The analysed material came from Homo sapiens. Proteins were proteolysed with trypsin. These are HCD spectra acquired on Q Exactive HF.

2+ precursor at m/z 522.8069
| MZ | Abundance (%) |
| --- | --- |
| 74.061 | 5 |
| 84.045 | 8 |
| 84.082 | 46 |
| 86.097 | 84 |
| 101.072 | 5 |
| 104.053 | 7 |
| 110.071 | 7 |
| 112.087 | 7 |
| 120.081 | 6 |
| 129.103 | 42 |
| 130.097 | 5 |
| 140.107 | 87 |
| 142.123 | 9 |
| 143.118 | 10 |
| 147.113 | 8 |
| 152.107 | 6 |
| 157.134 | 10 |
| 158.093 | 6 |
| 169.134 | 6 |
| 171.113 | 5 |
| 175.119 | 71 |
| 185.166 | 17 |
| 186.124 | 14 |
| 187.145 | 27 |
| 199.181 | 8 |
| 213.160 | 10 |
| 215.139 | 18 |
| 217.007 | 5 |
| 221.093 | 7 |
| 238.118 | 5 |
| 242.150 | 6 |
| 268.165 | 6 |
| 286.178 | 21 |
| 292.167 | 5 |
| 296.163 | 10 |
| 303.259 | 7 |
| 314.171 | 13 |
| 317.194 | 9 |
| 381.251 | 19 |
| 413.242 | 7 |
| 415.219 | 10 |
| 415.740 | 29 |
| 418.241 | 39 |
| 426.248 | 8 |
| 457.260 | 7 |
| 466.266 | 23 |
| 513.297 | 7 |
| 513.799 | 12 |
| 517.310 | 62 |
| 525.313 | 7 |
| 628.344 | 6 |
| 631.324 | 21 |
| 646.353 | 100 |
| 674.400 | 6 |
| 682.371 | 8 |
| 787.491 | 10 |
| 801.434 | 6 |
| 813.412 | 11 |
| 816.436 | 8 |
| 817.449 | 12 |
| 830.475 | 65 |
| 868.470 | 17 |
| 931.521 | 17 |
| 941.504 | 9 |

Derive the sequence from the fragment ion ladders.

Given a precursor m/z of 522.8069 and a charge of 2+, the neutral mass equals 1043.599 Da.

Stepping through the y ions from the C-terminus, beginning from water plus a proton (19.018):
y1 175.119: +156.101 = R
y3 317.194: +142.075 = tentatively A + A
y4 418.241: +101.047 = T
y5 517.310: +99.069 = V
y6 646.353: +129.043 = E
y 830.475: +184.122 = a gap (could be A + L/I, in either order)
y 931.521: +101.046 = T
MH+ minus the last y ion: 113.09 = L/I

So far the sequence reads LT{184.122}EVT{142.075}R, with masses in place of the unread parts. L = Leu or Ile.

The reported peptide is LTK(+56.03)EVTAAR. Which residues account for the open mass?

K(+56.03) weighs 184.121, for the gap of 184.122.
AA weighs 142.074, for the gap of 142.075.
Total: 1043.598 Da calculated, 1043.599 Da from the precursor.

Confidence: high
Explained peaks: 74.06 (T immonium) | 84.05 (E-H2O immonium) | 86.10 (L/I immonium) | 112.09 (R-NH3 immonium) | 158.09 (y1-NH3) | 175.12 (y1) | 187.15 (a2) | 215.14 (b2) | 268.17 (int TK(+56.03)-H2O) | 286.18 (int TK(+56.03)) | 296.16 (int K(+56.03)E-H2O) | 314.17 (int K(+56.03)E) | 317.19 (y3) | 381.25 (b3-H2O) | 413.24 (int K(+56.03)EV) | 415.22 (int TK(+56.03)E) | 415.74 (y7^2+) | 418.24 (y4) | 457.26 (y8-H2O^2+) | 466.27 (y8^2+) | 513.80 (prec-H2O^2+) | 517.31 (y5) | 628.34 (y6-H2O) | 646.35 (y6) | 830.48 (y7) | 931.52 (y8)